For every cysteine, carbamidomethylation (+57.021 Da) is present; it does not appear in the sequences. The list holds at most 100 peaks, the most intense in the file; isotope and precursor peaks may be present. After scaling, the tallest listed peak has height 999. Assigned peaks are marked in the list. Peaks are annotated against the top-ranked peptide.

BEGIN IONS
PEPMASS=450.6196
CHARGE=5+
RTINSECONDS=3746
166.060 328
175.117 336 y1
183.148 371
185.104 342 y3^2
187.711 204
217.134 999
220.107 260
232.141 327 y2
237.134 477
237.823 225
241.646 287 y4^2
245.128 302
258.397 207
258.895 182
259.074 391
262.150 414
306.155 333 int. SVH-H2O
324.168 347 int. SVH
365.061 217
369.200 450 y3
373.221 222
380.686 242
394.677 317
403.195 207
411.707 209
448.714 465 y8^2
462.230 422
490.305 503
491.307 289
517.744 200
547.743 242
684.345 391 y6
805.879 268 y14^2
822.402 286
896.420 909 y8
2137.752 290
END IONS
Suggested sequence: ASVHPFTFETVHPDSDLHGR (confidence 90%)
Modifications: none
Molecular formula: C100H145N29O31
Theoretical neutral mass: 2248.0661 Da
Error: -2.0 ppm
Cleavages seen: 7 of 19
Precursor neutral mass: 2248.062 Da
Order taken from the database: A1-F6, T7-H12, P13-D14, S15-D16

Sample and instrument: The study's record names Escherichia coli and Bacillus subtilis subsp. subtilis 6051-HGW. Digestion protease: trypsin. Tandem mass spectra were obtained on Q Exactive Plus by means of HCD fragmentation.